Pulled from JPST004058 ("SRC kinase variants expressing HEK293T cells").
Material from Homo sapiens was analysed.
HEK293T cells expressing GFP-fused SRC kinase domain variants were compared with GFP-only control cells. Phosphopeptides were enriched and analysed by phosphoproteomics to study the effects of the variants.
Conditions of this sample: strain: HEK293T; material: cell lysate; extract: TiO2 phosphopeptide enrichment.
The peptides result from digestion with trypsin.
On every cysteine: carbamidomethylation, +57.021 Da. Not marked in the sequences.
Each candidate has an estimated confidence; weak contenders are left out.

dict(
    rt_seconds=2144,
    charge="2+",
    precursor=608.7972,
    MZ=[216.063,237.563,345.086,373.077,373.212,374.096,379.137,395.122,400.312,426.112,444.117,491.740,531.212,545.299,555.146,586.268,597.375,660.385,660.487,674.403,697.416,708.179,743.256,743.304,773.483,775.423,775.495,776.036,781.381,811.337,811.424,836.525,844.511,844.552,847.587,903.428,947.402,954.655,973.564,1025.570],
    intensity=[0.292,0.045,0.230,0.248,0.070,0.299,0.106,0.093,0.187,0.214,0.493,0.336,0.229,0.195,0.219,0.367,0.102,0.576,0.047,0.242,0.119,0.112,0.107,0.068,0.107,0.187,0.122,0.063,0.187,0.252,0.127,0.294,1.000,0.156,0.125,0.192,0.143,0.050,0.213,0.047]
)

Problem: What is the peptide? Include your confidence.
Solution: Y[Phospho]EALGEIITK (99%)

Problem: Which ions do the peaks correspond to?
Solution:
844.511,y8
660.385,y6
444.117,b3
373.077,b2
345.086,a2
426.112,b3-H2O
973.564,y9
743.256,b6
773.483,y7

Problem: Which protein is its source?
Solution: Cotranscriptional regulator ARB2A (ARB2A, Q8WUF8), residues 98 to 107.